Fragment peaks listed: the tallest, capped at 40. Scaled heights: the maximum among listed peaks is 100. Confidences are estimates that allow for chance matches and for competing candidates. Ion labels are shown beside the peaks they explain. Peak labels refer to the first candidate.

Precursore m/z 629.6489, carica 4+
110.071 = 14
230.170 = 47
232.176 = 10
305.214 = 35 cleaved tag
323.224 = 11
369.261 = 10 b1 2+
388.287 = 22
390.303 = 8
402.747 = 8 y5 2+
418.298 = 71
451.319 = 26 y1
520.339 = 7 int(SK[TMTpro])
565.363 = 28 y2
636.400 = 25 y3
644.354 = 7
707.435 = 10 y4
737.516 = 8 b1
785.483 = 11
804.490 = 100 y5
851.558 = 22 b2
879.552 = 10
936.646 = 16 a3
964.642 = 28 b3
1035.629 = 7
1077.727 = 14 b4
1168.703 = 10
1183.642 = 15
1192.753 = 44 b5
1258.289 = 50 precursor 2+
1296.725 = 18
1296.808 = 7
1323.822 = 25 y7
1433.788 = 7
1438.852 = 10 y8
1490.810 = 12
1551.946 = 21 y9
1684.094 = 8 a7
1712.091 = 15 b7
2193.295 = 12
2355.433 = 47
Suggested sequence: [TMTpro]-K[TMTpro]NILDSK[TMTpro]PAANK[TMTpro] (99%)
Modifications: a TMTpro tag on the N-terminus, a TMTpro tag on K1, a TMTpro tag on K7 and a TMTpro tag on K12 | Chemical formula: C88[13C]28H199N21[15N]8O30 | Bond coverage: 10 of 11 | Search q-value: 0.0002 | Protein: Coronin-1C (Coro1c, Q9WUM4) | Position in protein: 407-418 | Organism: Mus musculus | Neutral mass: 2514.566 Da

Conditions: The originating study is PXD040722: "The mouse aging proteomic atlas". The sample was prepared from Mus musculus. Sample details: strain: C57BL/6J; genotype: wild type; mixed in run: ages 6, 15, 24 and 30 months. The proteins were cleaved with trypsin. Data were collected on Orbitrap Fusion Lumos.